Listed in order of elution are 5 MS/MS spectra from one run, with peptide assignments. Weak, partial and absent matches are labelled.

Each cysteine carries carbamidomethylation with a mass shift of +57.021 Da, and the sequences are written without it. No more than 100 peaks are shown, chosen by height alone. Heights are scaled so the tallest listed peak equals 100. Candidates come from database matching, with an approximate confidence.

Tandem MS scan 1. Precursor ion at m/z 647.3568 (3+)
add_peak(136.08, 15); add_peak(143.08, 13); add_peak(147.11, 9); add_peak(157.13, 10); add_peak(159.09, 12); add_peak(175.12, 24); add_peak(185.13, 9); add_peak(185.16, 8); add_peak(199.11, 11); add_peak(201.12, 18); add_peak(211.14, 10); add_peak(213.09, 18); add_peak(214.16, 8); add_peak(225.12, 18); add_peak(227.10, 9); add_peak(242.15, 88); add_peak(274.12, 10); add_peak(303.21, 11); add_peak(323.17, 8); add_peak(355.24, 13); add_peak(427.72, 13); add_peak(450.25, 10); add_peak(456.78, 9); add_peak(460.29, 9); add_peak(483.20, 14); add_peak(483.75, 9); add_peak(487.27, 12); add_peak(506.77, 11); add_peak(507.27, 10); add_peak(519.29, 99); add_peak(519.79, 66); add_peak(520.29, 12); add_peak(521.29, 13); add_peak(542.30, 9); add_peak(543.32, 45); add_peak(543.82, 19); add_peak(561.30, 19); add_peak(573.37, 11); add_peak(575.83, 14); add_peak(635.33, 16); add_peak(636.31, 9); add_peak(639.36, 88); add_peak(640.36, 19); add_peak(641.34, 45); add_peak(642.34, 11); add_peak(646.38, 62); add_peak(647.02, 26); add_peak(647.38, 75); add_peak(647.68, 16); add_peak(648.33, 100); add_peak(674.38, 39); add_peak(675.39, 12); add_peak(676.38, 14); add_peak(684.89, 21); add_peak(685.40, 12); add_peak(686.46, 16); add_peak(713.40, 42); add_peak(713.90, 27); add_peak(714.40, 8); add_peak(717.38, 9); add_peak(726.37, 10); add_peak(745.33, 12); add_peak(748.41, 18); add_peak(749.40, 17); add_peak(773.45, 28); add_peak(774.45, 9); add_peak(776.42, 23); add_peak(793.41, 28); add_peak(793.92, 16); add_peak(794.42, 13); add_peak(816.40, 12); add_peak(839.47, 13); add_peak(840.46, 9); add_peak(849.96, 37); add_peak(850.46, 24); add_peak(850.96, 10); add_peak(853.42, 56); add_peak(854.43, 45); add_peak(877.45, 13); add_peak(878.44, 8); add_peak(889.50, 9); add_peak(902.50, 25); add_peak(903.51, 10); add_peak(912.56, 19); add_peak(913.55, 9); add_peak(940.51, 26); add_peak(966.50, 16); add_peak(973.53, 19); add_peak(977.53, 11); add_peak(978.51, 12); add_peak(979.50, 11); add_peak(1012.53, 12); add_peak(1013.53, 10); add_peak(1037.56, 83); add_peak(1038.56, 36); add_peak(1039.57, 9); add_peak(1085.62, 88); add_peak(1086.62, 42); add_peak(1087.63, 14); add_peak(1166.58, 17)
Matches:
1. LSLCGQPVPVLHPGPVNR, probability 0.90
Peak assignments:
1085.62  y10+
639.36  y6+
543.32  y10++
1086.62  y10+ M+1
175.12  y1+
776.42  y7+
640.36  y6+ M+1
543.82  y10++ M+1
201.12  b2+
1087.63  y10+ M+2
542.30  y5+
889.50  y8+

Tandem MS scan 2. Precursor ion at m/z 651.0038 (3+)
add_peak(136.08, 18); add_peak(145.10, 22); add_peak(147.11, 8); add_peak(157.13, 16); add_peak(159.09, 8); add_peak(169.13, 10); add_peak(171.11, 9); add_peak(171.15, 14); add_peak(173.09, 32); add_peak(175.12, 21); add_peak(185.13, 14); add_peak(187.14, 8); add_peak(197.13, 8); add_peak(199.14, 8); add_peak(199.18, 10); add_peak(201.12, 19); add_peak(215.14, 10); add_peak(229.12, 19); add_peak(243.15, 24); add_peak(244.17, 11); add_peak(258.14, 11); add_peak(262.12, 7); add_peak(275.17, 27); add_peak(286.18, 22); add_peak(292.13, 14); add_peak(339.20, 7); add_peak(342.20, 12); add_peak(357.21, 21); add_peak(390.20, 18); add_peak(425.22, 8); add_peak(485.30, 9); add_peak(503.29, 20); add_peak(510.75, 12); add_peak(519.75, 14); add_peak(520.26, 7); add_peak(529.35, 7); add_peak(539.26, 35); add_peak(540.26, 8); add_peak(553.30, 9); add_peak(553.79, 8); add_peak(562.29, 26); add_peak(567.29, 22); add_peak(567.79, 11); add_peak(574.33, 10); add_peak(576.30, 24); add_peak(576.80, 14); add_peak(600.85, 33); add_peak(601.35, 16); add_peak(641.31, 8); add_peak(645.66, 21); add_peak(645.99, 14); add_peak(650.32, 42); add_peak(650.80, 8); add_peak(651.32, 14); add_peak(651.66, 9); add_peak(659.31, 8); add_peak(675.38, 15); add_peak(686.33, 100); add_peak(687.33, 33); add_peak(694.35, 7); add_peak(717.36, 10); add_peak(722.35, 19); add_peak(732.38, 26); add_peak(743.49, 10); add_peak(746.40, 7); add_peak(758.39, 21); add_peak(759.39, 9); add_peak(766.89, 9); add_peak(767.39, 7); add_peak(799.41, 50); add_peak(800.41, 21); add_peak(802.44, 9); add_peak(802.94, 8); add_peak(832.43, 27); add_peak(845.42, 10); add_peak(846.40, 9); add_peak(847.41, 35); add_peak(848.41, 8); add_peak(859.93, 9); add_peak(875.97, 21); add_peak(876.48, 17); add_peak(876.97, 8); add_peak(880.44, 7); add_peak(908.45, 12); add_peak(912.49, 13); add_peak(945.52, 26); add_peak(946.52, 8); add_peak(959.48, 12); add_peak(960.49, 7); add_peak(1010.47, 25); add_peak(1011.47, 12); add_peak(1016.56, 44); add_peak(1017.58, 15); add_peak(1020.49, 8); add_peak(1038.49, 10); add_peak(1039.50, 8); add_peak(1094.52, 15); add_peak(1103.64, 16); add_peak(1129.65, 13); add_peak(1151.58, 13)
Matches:
1. IGEHKEWGTLIFNYSR selected as M+1, probability 0.99
Peak assignments:
686.33  y5+
799.41  y6+
539.26  y4+
687.33  y5+ M+1
576.30  b10++
567.29  b10-H2O++
175.12  y1+
800.41  y6+ M+1
136.08  Imm-Y
576.80  b10++ M+1
519.75  b9++
912.49  y7+
1151.58  b10+
510.75  b9-H2O++
567.79  b10-H2O++ M+1
1038.49  b9+
171.11  b2+
540.26  y4+ M+1
1039.50  b9+ M+1
425.22  y3+
159.09  Imm-W
1020.49  b9-H2O+
520.26  b9++ M+1
880.44  b7+
694.35  b6+

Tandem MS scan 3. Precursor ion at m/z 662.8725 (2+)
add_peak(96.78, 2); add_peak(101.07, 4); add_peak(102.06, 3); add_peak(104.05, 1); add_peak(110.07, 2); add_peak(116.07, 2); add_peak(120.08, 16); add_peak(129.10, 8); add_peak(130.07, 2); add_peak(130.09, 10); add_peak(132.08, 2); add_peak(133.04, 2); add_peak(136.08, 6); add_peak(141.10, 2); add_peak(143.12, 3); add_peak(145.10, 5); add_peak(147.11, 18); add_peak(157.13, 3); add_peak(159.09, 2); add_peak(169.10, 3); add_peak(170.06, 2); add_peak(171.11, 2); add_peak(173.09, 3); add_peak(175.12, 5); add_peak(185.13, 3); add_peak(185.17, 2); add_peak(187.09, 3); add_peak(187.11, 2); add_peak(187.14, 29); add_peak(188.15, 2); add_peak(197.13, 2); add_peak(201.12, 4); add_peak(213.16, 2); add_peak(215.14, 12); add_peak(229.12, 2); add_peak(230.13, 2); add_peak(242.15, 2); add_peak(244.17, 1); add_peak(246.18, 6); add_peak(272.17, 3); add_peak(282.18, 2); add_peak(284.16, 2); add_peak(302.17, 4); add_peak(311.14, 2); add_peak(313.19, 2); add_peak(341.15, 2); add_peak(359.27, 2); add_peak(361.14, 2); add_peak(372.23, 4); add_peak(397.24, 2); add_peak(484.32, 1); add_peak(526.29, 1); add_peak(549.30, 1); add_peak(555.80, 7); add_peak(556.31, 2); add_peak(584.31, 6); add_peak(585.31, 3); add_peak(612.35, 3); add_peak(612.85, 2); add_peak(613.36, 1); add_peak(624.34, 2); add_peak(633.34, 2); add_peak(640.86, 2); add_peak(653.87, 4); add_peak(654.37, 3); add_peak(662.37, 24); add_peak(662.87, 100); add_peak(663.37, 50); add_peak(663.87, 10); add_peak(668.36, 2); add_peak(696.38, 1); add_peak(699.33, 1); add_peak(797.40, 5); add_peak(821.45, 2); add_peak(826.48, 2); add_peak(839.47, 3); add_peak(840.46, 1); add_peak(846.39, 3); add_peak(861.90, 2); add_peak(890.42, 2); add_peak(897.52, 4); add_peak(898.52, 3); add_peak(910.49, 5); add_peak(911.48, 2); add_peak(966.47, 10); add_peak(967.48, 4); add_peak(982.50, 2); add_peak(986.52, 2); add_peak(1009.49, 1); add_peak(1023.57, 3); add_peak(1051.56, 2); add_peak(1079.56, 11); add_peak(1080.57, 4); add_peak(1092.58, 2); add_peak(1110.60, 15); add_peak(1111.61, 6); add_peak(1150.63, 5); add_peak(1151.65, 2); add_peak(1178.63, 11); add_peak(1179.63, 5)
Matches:
1. TLSLLEASELVK with a sodium ion in place of a proton (+21.982 Da) (unlocalised), probability 0.90
Peak assignments:
662.87  prec++
663.37  prec++ M+1
187.14  a2+
147.11  y1+
1110.60  y10+
215.14  b2+
1178.63  b11+
1079.56  b10+
966.47  b9+
663.87  prec++ M+2
130.09  y1-NH3+
129.10  y1-H2O+
555.80  y10++
246.18  y2+
1111.61  y10+ M+1
797.40  y7+
910.49  y8+
1150.63  a11+
1179.63  b11+ M+1
653.87  prec-H2O++
201.12  internal LS
302.17  b3+
967.48  b9+ M+1
612.35  y11++
1023.57  y9+
102.06  Imm-E
654.37  prec-H2O++ M+1
556.31  y10++ M+1
397.24  b4-H2O+
359.27  y3+
612.85  y11++ M+1
668.36  y6+
1051.56  a10+
284.16  b3-H2O+
188.15  a2+ M+1
197.13  b2-H2O+
185.17  internal LV-CO
911.48  y8+ M+1
213.16  internal LV

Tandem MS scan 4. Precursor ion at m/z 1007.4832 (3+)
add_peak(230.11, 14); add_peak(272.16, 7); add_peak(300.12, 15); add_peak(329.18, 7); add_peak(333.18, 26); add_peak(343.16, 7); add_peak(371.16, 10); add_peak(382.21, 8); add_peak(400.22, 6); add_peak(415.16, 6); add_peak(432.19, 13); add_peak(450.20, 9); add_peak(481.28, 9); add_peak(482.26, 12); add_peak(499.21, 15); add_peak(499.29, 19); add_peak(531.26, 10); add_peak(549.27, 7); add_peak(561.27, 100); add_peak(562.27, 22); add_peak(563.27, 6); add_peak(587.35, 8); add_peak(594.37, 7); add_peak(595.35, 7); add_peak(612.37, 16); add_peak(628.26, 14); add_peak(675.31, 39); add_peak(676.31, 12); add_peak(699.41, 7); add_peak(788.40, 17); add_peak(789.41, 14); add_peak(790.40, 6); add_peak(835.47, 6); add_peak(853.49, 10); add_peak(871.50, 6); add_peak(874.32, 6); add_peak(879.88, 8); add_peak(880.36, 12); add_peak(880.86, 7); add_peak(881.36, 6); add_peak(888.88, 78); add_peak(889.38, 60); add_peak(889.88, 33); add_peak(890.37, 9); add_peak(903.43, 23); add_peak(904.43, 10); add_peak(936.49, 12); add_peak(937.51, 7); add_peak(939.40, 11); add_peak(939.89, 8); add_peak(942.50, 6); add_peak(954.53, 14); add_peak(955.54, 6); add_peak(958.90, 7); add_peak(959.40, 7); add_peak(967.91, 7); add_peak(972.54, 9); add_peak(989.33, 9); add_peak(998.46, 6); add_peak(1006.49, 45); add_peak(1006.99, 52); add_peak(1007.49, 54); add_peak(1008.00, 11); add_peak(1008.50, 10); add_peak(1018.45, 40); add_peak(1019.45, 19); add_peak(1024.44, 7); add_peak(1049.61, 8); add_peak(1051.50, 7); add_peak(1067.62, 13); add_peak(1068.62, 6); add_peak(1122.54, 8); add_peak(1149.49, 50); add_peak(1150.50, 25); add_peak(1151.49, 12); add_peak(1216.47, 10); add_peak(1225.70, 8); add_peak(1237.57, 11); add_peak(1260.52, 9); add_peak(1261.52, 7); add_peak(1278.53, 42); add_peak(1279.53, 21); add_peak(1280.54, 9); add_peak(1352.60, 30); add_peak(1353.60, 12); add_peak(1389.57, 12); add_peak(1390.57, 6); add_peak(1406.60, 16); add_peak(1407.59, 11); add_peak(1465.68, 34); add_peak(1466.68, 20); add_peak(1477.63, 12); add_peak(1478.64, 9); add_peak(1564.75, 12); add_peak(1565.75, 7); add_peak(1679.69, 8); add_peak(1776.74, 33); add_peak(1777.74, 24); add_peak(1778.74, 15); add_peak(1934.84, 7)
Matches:
1. GLTQVLSTATLGTPSDAQEM[+15.9949]DDLNPSPDK selected as M+3, probability 0.40
2. GLTQVLSTATLGTPSDAQEM[+15.9949]DDLN[+0.9840]PSPDK selected as M+2, probability 0.30
3. GLTQVLSTATLGTPSDAQ[+0.9840]EM[+15.9949]DDLNPSPDK selected as M+2, probability 0.10
Either deamidation, or the instrument picked a heavier isotope.
Peak assignments under the best match:
499.29  b5+
612.37  b6+
954.53  b10-H2O+
1067.62  b11-H2O+
482.26  b5-NH3+
853.49  b9-H2O+
481.28  b5-H2O+
972.54  b10+
1225.70  b13-H2O+
382.21  b4-H2O+
595.35  b6-NH3+
272.16  b3+
594.37  b6-H2O+
699.41  b7+
400.22  b4+
1068.62  b11-H2O+ M+1
871.50  b9+

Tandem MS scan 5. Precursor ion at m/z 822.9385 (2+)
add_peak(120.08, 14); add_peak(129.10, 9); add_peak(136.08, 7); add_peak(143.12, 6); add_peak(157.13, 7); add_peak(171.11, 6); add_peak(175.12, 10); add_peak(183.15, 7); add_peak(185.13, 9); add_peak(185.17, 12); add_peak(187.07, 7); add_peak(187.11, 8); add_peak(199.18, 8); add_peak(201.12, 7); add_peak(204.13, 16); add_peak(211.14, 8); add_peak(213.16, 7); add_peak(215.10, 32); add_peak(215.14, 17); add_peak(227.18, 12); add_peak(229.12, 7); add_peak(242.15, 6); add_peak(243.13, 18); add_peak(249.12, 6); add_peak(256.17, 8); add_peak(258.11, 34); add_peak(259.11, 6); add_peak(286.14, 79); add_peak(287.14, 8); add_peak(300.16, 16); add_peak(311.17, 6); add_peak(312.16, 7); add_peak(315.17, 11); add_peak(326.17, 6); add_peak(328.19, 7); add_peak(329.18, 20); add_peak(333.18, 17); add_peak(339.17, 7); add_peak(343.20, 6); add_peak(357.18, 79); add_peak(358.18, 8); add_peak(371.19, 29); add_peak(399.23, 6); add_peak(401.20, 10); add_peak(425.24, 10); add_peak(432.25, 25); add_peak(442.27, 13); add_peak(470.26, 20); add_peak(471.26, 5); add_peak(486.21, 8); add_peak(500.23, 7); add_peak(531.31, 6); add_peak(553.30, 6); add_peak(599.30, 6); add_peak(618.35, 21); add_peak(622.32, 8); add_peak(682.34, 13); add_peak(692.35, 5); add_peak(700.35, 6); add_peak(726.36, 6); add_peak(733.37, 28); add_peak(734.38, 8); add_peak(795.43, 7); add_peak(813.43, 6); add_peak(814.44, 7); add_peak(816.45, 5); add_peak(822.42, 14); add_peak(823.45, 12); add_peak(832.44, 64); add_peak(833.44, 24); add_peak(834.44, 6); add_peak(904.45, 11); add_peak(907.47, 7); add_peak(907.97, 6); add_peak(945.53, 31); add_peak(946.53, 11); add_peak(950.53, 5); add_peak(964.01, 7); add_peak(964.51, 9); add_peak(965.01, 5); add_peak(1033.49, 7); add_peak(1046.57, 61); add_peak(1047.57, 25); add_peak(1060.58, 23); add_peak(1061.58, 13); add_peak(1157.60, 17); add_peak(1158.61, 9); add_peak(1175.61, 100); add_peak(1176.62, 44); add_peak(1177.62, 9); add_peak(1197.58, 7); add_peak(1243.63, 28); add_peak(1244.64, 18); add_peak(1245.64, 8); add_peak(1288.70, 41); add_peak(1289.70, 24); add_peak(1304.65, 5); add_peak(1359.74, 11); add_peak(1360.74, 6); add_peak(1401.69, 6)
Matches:
1. VDAAIDTIIDSVVEGK, probability 0.99
Peak assignments:
1175.61  y11+
286.14  b3+
357.18  b4+
1176.62  y11+ M+1
1288.70  y12+
258.11  internal DAA
215.10  b2+
371.19  internal DAAI
733.37  y7+
432.25  y4+
1289.70  y12+ M+1
1060.58  y10+
618.35  y6+
470.26  b5+
329.18  a4+
215.14  internal TI
333.18  y3+
1157.60  y11-H2O+
300.16  internal AID
204.13  y2+
1061.58  y10+ M+1
442.27  a5+
227.18  internal II
1359.74  y13+
315.17  y3-H2O+
401.20  internal AIDT
185.13  internal AI
129.10  y1-H2O+
1158.61  y11-H2O+ M+1
1177.62  y11+ M+2
734.38  y7+ M+1
199.18  internal II-CO
187.11  a2+
287.14  b3+ M+1
256.17  internal AAI
339.17  b4-H2O+
328.19  internal VVE
187.07  internal DA
229.12  internal ID
201.12  internal ID-CO
157.13  internal AI-CO
531.31  y5+
1360.74  y13+ M+1
259.11  internal DAA M+1
471.26  b5+ M+1

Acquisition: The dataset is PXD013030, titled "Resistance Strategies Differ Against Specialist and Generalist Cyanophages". Digest: trypsin. Peptides were fragmented with HCD and the spectra were recorded on Q Exactive.